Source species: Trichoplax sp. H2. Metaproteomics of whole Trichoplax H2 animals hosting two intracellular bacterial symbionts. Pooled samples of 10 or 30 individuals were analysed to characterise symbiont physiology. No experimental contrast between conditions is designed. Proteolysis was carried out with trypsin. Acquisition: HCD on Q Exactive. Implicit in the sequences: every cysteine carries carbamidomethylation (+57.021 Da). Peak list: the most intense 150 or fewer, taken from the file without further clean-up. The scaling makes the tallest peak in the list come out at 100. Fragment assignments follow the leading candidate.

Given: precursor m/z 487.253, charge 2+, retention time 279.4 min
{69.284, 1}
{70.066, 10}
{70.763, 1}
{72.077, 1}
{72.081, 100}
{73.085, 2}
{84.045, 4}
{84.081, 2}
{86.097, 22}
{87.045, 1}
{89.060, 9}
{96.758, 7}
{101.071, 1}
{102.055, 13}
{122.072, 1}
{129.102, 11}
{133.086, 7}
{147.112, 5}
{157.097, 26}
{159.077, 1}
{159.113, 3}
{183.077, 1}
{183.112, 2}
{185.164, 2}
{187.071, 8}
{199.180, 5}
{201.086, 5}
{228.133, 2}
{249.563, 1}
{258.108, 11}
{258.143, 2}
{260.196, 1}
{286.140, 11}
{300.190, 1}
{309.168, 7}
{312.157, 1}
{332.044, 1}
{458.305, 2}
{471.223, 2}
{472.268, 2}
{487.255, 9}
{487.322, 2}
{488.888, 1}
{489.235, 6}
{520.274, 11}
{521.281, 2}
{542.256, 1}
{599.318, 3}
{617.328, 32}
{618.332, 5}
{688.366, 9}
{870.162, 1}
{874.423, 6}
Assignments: y1 +K (147.112); y4 +PFE (520.274); y5 +P (617.328); y5++ (309.168); y6 +A (688.366); y8 +GE (874.423); b2 +VG (157.097); b3 +E (286.140); y5-H2O (599.318); a2 (129.102); a3 (258.143); prec++ (487.255); int(GE-CO) (159.077); int(EA-H2O) (183.077); int(GE) (187.071); int(EA) (201.086); int(GEA) (258.108); int(PPFE) (471.223); imm P (70.066); imm V (72.081); imm E-H2O (84.045); imm K-NH3 (84.081); imm E (102.055); imm V isotope (73.085); y4 isotope (521.281); y5 isotope (618.332)
Leading candidate: VGEAPPFEK
P(correct): 99%
Mods: none
Molecular formula: C45H68N10O14
Calculated mass: 972.4916 Da
Bond coverage: 6 of 8
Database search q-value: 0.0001
Source protein: Uncharacterized protein (TRIADDRAFT_59086, B3S4H4)
Position in protein: 138-146
Observed mass: 972.491 Da